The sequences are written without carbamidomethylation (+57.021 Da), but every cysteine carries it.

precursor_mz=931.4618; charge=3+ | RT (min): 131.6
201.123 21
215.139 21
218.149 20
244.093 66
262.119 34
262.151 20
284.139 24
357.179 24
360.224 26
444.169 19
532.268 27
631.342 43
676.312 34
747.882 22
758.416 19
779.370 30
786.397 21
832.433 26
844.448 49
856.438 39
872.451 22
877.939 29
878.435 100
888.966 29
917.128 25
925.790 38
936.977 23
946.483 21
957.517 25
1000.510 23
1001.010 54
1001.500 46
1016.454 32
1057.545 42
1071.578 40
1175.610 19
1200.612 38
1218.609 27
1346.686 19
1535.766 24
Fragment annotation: 244.093 b2 | 844.448 y9 | 631.342 y7 | 1071.578 y11 | 1200.612 y12 | 925.790 precursor-NH3+++ | 1016.454 b9 | 888.966 y17++ | 532.268 y6 | 1218.609 y23++ | 360.224 y4 | 832.433 y16++ | 1535.766 y15 | 357.179 b3 | 946.483 y18++ | 201.123 y2-NH3 | 786.397 b7 | 218.149 y2
Proposed sequence: [+43.0058]-EALSDKVDDIKGFMENLNVVGDAAAK
Confidence: high, 85%
Elemental formula: C119H194N32O43S | Theoretical neutral mass: 2791.3698 Da | Mass error: -2.2 ppm | From protein: Uncharacterized protein (NEMVEDRAFT_v1g220404, A7T0F6) | Position in protein: 53-78 | Taxon: Nematostella vectensis | Precursor neutral mass: 2791.364 Da | Residues the ladder does not order: E1-A2, S4-V7, G12-M14, N16-L17, N18-V19, G21-D22, A25-K26

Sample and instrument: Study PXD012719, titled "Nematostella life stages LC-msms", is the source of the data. Organism of origin: Nematostella vectensis. Cleaved with trypsin. The instrument was Q Exactive, and the fragmentation method was HCD.